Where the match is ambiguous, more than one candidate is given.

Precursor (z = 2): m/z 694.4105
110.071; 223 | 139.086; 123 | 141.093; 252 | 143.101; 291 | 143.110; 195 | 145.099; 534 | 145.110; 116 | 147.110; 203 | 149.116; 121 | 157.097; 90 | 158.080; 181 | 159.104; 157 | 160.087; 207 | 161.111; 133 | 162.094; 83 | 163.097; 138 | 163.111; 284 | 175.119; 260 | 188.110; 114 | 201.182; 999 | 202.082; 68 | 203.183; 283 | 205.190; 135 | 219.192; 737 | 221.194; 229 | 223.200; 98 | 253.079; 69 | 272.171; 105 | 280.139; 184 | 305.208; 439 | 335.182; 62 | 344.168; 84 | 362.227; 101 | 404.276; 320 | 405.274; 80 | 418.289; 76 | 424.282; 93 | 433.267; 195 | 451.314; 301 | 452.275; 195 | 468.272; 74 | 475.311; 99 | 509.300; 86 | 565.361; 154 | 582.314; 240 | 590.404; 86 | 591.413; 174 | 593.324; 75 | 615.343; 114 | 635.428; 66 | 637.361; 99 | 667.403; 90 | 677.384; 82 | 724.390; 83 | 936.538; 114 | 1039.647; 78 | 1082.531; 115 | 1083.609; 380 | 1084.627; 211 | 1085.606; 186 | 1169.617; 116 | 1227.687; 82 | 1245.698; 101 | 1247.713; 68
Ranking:
1. [+304.2054]-FGQSVGGK[+304.2054] (90%)
Mods: an iTRAQ 8-plex tag on the N-terminus and an iTRAQ 8-plex tag on K8
Intensity explained: 10%
Backbone bonds with an ion: 6 of 7
Source protein: Solute carrier family 12 member 6 (C7M84_025028, A0A3R7QKK4)
Location: 668-675
Organism: Penaeus vannamei
Peak assignments:
110.071; 223 n/a | 139.086; 123 n/a | 141.093; 252 n/a | 143.101; 291 n/a | 143.110; 195 n/a | 145.099; 534 n/a | 145.110; 116 n/a | 147.110; 203 n/a | 149.116; 121 n/a | 157.097; 90 n/a | 158.080; 181 n/a | 159.104; 157 n/a | 160.087; 207 n/a | 161.111; 133 n/a | 162.094; 83 n/a | 163.097; 138 n/a | 163.111; 284 n/a | 175.119; 260 n/a | 188.110; 114 n/a | 201.182; 999 n/a | 202.082; 68 n/a | 203.183; 283 n/a | 205.190; 135 n/a | 219.192; 737 n/a | 221.194; 229 n/a | 223.200; 98 n/a | 253.079; 69 n/a | 272.171; 105 n/a | 280.139; 184 n/a | 305.208; 439 n/a | 335.182; 62 n/a | 344.168; 84 n/a | 362.227; 101 n/a | 404.276; 320 n/a | 405.274; 80 n/a | 418.289; 76 n/a | 424.282; 93 a1 | 433.267; 195 n/a | 451.314; 301 y1 | 452.275; 195 b1 | 468.272; 74 n/a | 475.311; 99 n/a | 509.300; 86 b2 | 565.361; 154 y3 | 582.314; 240 n/a | 590.404; 86 n/a | 591.413; 174 n/a | 593.324; 75 n/a | 615.343; 114 n/a | 635.428; 66 n/a | 637.361; 99 b3 | 667.403; 90 n/a | 677.384; 82 n/a | 724.390; 83 b4 | 936.538; 114 y7 | 1039.647; 78 n/a | 1082.531; 115 n/a | 1083.609; 380 n/a | 1084.627; 211 n/a | 1085.606; 186 n/a | 1169.617; 116 n/a | 1227.687; 82 n/a | 1245.698; 101 n/a | 1247.713; 68 n/a

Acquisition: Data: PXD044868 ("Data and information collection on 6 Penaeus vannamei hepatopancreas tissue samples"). The origin of the sample is Penaeus vannamei. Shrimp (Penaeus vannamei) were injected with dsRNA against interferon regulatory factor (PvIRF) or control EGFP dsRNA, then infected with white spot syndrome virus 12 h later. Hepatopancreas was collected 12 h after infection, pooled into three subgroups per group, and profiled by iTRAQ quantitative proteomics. Conditions of this sample: material: hepatopancreas; treatment: white spot syndrome virus infection; time: 12 h post infection. Proteolytic enzyme: trypsin. The instrument in this experiment was Q Exactive HF.